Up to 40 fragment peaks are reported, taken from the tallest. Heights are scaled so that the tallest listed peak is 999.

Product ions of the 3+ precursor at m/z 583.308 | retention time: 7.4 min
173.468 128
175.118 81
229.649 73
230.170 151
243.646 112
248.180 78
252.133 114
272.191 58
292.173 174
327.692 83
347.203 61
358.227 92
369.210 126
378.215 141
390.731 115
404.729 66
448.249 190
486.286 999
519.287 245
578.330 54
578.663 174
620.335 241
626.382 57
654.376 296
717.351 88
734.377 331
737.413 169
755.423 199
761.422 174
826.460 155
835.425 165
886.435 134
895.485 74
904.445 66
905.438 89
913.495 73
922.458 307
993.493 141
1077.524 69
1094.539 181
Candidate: [TMT6plex]-QQPATASTNTATATR (secure, 99%)
Modifications: a TMT 6/10/11-plex tag on the N-terminus
Elemental formula: C68[13C]4H123N22[15N]O27
Monoisotopic mass: 1746.9063 Da
Explained intensity: 71%
From protein: 5-aminolevulinate synthase, mitochondrial (CTHT_0024010, G0S542)
Protein positions: 136-150
Taxon: Chaetomium thermophilum
Stretches of unproven order: P3-A4, A13-T14
Explained peaks:
175.118  y1
230.170  whole tag
347.203  y3
358.227  b1
448.249  y4
486.286  b2
519.287  y5
620.335  y6
626.382  a4
654.376  b4
717.351  y7-NH3
734.377  y7
737.413  b5-H2O
755.423  b5
826.460  b6
835.425  y8
895.485  b7-H2O
904.445  y9-H2O
905.438  y9-NH3
913.495  b7
922.458  y9
993.493  y10
1077.524  y11-NH3
1094.539  y11

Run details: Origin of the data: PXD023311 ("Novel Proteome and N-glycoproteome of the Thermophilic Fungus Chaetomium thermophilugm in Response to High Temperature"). Species sampled: Thermochaetoides thermophila. Mycelium ground in liquid nitrogen, phenol extraction, trypsin digestion, TMT-10plex labelling, high-pH reversed-phase fractionation; HILIC glycopeptide enrichment with PNGase F deglycosylation; nanoLC-MS/MS data-dependent acquisition on Orbitrap. Sample conditions: strain: CGMCC 3.17990; material: mycelium; medium: CCM medium; time: 3 days growth; temperature: 30, 50 and 55 °C mixed in one TMT set; fraction: 2. Proteolysis was carried out with trypsin. Instrument: Q Exactive Plus (fragmentation by HCD).